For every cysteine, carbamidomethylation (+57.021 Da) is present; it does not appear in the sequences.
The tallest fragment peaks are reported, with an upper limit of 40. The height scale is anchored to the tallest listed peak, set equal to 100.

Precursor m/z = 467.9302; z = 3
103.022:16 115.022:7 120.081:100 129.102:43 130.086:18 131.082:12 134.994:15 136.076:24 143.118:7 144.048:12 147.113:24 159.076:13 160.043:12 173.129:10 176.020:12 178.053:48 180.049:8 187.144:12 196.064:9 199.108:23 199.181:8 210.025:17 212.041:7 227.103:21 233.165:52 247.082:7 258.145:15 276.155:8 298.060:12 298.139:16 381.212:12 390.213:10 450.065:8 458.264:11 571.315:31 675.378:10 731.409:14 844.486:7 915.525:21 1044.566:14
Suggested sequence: FIPEAIGREIEK
Probability: 99%
Not ruled out: none in contention
PTMs: none
Calculated mass: 1400.7664 Da
Error: +1.7 ppm
Intensity explained: 59%
Backbone bonds with an ion: 7 of 11
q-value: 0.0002
Measured neutral mass: 1400.769 Da
Fragment assignments:
- immonium F, 120.081
- a2, 233.165
- y1-18, 129.102
- y10^2+, 571.315
- y1, 147.113
- internal PE-28, 199.108
- y8, 915.525
- internal PE, 227.103
- y1-17, 130.086
- internal PEA, 298.139
- y2-18, 258.145
- y9, 1044.566
- y6, 731.409
- y10^3+, 381.212
- y8^2+, 458.264
- y2, 276.155
- y7, 844.486

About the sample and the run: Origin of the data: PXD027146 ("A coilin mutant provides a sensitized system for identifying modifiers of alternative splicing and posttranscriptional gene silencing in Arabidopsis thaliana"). The sample comes from Arabidopsis thaliana. The sample: strain: Col-0; material: seedlings; time: 2 weeks old. Digest: trypsin. Precursors were fragmented using HCD; instrument: Q Exactive.